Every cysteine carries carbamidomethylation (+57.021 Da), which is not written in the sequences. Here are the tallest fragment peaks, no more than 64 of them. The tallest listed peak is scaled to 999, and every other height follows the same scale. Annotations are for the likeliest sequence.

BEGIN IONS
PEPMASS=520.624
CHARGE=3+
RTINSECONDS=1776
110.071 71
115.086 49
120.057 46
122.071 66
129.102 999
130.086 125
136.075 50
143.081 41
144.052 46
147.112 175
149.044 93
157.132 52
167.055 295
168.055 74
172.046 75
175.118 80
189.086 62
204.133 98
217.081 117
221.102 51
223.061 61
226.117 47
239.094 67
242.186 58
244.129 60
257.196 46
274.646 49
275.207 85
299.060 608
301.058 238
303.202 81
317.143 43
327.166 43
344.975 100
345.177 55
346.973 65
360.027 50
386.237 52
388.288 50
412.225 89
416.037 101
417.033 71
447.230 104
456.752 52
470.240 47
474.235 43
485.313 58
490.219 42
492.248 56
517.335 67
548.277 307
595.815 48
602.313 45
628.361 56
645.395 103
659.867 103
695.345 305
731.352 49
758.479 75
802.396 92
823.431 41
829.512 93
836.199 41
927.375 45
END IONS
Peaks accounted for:
| m/z | ion |
|---|---|
| 129.102 | y_1-H2O |
| 130.086 | y_1-NH3 |
| 147.112 | y_1 |
| 257.196 | y_2-H2O |
| 275.207 | y_2 |
| 386.237 | b_4 |
| 388.288 | y_3 |
| 517.335 | y_4 |
| 602.313 | b_6 |
| 628.361 | y_5-NH3 |
| 645.395 | y_5 |
| 731.352 | b_7 |
| 758.479 | y_6 |
| 802.396 | b_8 |
| 829.512 | y_7 |
Peptide candidates:
  KTGVSEEALQEIKK - 99%
Mods: none
Formula: C67H118N18O24
Calculated mass: 1558.8566 Da
Bonds covered: 9 of 13
Source protein: RNA polymerase sigma factor SigA (rpoD, A0A0K2G9K6)
Protein's organism: Nitrospira moscoviensis
Observed mass: 1558.850 Da
Order taken from the database: K1-V4, S5-E6

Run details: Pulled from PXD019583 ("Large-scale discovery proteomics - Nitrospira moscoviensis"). The specimen is from Nitrospira moscoviensis. Recorded for this sample: run type: fraction series; strain: M-1; genome: NZ_CP011801.1; material: cells; medium: NOB mineral salts medium with nitrite; setting: membrane bioreactor, steady state; extract: soluble protein fraction, high pH reversed-phase fractionated; fraction: high pH fraction 8. Proteolytic enzyme: trypsin. Spectrometer: Q Exactive.